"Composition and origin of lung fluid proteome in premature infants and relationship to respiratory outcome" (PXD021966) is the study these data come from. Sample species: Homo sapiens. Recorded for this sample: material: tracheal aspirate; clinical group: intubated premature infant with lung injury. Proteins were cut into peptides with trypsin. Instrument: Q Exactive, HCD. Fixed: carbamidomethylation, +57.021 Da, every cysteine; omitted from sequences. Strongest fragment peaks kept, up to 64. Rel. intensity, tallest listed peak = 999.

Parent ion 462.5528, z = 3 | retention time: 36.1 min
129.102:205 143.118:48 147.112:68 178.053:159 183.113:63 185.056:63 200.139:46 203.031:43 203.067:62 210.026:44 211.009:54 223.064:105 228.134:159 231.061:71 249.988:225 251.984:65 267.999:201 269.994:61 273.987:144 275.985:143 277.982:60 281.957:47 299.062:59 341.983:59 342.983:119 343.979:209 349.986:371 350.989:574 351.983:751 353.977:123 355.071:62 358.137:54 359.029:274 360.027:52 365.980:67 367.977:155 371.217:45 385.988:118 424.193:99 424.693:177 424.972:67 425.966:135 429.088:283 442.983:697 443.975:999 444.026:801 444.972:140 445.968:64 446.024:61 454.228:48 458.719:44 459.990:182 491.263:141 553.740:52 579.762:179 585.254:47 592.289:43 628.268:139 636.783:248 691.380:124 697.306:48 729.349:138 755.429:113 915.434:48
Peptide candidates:
* INNEWHDSVSGK: 85%
Modifications: none
Elemental formula: C59H88N18O21
Calculated monoisotopic mass: 1384.6371 Da
Mass error: -0.4 ppm
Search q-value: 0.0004
From protein: Aldehyde dehydrogenase 1A1 (ALDH1A1, P00352)
Protein's organism: Homo sapiens
Cleavage: one end was not made by the enzyme
Peaks accounted for:
y11^2+ 636.78
y1-H2O 129.10
y10^2+ 579.76
b2 228.13
y11-NH3^2+ 628.27
y7 729.35
y1 147.11
y8 915.43
a2 200.14
y6 592.29